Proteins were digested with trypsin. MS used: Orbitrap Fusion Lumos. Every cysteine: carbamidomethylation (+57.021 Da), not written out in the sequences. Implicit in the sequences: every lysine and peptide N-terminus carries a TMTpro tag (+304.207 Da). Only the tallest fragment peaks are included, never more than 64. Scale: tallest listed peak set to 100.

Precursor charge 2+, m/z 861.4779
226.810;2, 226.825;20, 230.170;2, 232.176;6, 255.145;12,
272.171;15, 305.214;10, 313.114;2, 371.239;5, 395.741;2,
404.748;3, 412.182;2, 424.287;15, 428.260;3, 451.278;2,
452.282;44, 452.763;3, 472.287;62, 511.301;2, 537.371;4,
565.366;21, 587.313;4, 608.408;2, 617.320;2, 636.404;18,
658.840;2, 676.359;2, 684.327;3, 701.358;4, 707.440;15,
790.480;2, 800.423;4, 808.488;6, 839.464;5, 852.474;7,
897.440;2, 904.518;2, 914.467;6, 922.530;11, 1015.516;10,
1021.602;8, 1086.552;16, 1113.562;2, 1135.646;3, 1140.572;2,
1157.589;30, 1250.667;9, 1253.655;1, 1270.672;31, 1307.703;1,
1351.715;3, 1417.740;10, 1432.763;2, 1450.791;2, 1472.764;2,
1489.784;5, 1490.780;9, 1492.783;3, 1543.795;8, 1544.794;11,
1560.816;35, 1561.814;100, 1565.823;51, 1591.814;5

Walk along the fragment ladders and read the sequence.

The precursor has m/z 861.4779 and charge 2+, which gives a neutral mass of 1720.941 Da.

The y series is read from the C-terminus and starts from water plus a proton (19.018):
y2 272.171: +253.153 = a gap (could be P + R, in either order)
y3 371.239: +99.068 = V
y4 472.287: +101.048 = T
y5 587.313: +115.026 = D
y6 701.358: +114.045 = N
y7 800.423: +99.065 = V
y8 914.467: +114.044 = N
y9 1015.516: +101.049 = T
y10 1086.552: +71.036 = A
y11 1157.589: +71.037 = A
y12 1270.672: +113.083 = L/I
From the last y ion to the whole peptide (MH+): 451.28 = F with the terminal +304.21

From a start of one proton (1.007), the b ions read from the N-terminal end:
b1 452.282: +451.275 = F with the terminal +304.21
b2 565.366: +113.084 = L/I
b3 636.404: +71.038 = A
b4 707.440: +71.036 = A
b5 808.488: +101.048 = T
b6 922.530: +114.042 = N
b7 1021.602: +99.072 = V
b8 1135.646: +114.044 = N
b9 1250.667: +115.021 = D
b10 1351.715: +101.048 = T
b11 1450.791: +99.076 = V
From the last b ion to the whole peptide (MH+, less water): 253.15 = a gap (could be P + R, in either order)

Together the steps give FLAATNVNDTV<253.153>, with each open stretch written as its mass. L = Leu or Ile.

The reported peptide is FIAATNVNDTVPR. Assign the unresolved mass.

Gap 253.153 -> PR (253.154)
Peptide mass: 1720.943 Da (calculated).

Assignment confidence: high, 99%
Interpreted peaks: 255.15 y(2)-17, 272.17 y(2), 305.21 intact tag, 371.24 y(3), 424.29 a(1), 452.28 b(1), 472.29 y(4), 537.37 a(2), 565.37 b(2), 587.31 y(5), 608.41 a(3), 636.40 b(3), 684.33 y(6)-17, 701.36 y(6), 707.44 b(4), 790.48 b(5)-18, 800.42 y(7), 808.49 b(5), 852.47 precursor-18^2+, 897.44 y(8)-17, 904.52 b(6)-18, 914.47 y(8), 922.53 b(6), 1015.52 y(9), 1021.60 b(7), 1086.55 y(10), 1135.65 b(8), 1140.57 y(11)-17, 1157.59 y(11), 1250.67 b(9), 1253.66 y(12)-17, 1270.67 y(12), 1351.72 b(10), 1432.76 b(11)-18, 1450.79 b(11)